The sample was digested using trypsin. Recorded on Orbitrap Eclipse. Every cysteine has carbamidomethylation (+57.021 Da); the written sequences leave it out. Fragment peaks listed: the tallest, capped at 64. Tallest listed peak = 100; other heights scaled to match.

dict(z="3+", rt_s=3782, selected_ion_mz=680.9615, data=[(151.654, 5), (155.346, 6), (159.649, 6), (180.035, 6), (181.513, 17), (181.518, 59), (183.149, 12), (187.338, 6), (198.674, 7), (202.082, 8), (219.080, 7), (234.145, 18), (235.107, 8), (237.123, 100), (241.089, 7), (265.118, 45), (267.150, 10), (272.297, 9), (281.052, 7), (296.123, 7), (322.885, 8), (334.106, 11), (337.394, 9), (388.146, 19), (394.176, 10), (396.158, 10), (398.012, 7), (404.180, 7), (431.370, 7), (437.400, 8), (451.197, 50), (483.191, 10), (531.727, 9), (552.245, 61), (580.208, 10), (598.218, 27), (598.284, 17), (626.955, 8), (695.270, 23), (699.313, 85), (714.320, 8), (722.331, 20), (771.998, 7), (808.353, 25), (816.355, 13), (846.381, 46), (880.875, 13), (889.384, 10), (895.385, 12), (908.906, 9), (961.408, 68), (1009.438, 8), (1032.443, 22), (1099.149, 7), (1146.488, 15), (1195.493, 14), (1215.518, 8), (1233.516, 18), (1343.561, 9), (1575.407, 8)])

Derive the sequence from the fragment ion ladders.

The precursor sits at m/z 680.9615 with charge 3+, so the neutral mass is 2039.863 Da.

The y series goes from the C-terminus, and its starting value is water plus a proton (19.018):
y2 234.145: +215.127 = possibly K + S
y3 394.176: +160.031 = C(+57.02)
y4 451.197: +57.021 = G
y5 552.245: +101.048 = T
y6 699.313: +147.068 = F
y7 846.381: +147.068 = F
y8 961.408: +115.027 = D
y9 1032.443: +71.035 = A
y10 1146.488: +114.045 = N
y11 1233.516: +87.028 = S
Gap from the last y ion to MH+: 807.35 = a gap, left open

Series: b; read from: N-terminus; start: a proton (1.007):
b2 265.118: +264.111 = possibly T + Y
b3 396.158: +131.040 = M
b4 483.191: +87.033 = S
b5 598.218: +115.027 = D
b6 695.270: +97.052 = P
b7 808.353: +113.083 = L/I
b8 895.385: +87.032 = S
b9 1009.438: +114.053 = N
b11 1195.493: +186.055 = possibly A + D, or E + G

Sequence with mass gaps: [gap 264.111]MSDPLSNADFFTGC[gap 215.127]. L is written for L/I.

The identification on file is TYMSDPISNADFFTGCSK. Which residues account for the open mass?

264.111 = TY (calculated 264.111)
215.127 = SK (calculated 215.127)
Calculated mass 2039.860 Da; observed 2039.863 Da.

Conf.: 99%
Marked peaks:
* 237.12 = a2
* 699.31 = y6
* 961.41 = y8
* 552.25 = y5
* 451.20 = y4
* 846.38 = y7
* 265.12 = b2
* 598.22 = b5
* 808.35 = b7
* 695.27 = b6
* 1032.44 = y9
* 722.33 = y13(2+)
* 388.15 = int SNAD
* 234.15 = y2
* 1233.52 = y11
* 598.28 = int PISNAD
* 1146.49 = y10
* 1195.49 = b11
* 895.39 = b8
* 334.11 = int MSD
* 396.16 = b3
* 394.18 = y3
* 483.19 = b4
* 580.21 = b5-H2O
* 1215.52 = y11-H2O
* 202.08 = int SN
* 1009.44 = b9
* 219.08 = int MS